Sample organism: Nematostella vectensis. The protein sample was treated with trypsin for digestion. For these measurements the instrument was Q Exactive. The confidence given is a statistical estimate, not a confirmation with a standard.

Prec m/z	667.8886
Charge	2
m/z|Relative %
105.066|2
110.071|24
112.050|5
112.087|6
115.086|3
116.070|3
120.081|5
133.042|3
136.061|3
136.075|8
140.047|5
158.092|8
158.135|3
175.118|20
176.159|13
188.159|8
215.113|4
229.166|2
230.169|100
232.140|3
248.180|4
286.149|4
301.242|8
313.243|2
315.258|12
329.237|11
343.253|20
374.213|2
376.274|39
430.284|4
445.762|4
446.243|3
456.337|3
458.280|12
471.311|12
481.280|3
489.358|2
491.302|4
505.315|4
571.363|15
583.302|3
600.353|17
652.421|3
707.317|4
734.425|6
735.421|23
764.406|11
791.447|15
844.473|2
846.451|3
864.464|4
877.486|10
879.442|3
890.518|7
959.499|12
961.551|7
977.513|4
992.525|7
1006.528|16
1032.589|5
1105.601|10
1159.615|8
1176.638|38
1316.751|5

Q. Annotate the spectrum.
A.
ion	m/z
tag ion	230.169
y1+	376.274
b1+	343.253
b3+	571.363
b6+	959.499
a1+	315.258
y6+	992.525
y2+	505.315
y5+	879.442
b2+	456.337
immonium C(cam)	133.042

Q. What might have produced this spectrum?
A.
1. [TMT6plex]-LIDC[Carbamidomethyl]VEK[TMT6plex] [90%]

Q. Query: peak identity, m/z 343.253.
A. m/z 343.253 is assigned as b1+, that is, the first residue (L), charge 1+.

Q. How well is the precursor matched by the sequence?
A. The theoretical value, m/z 667.8913, yields a relative error of -4.1 ppm.